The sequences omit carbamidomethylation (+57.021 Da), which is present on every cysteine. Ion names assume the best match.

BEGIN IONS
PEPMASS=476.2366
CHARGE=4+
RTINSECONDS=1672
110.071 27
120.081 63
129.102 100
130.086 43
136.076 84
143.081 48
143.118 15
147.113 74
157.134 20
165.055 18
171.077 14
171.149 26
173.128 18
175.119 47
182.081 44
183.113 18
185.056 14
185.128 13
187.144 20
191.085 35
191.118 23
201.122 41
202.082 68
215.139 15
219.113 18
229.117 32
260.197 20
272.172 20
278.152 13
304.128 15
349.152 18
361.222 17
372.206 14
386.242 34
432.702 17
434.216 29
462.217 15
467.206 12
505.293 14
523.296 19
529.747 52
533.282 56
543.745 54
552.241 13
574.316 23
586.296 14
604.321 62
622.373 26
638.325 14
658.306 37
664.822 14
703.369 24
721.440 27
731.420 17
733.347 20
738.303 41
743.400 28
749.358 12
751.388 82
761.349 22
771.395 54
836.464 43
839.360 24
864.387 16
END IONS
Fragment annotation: 147.113 = y1 +K, 260.197 = y2 +L, 574.316 = y5 +ANE, 703.369 = y6 +E, 462.217 = b8 2+, 543.745 = b9 2+ +Y, 664.822 = b11 2+ +IE, 129.102 = y1-H2O, 130.086 = y1-NH3, 372.206 = y3-NH3, 761.349 = b6-H2O, 136.076 = immonium Y
Sequence: KYDTDRSGYIEANELK
Conf.: 90%
Formula: C82H128N22O30
Precursor mass error: +0.3 ppm
Intensity explained: 25%
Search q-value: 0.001
Observed mass: 1900.917 Da
Order not shown by the fragments: K1-G8, A12-E14

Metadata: The study covers Homo sapiens and Mus musculus. Conditions of this sample: strain: C57BL/6; material: cerebellum; genotype: Sacs knockout; extract: whole tissue lysate (8 M urea); method: Orbitrap Exploris 480. Digest: trypsin. Peptides were fragmented with HCD.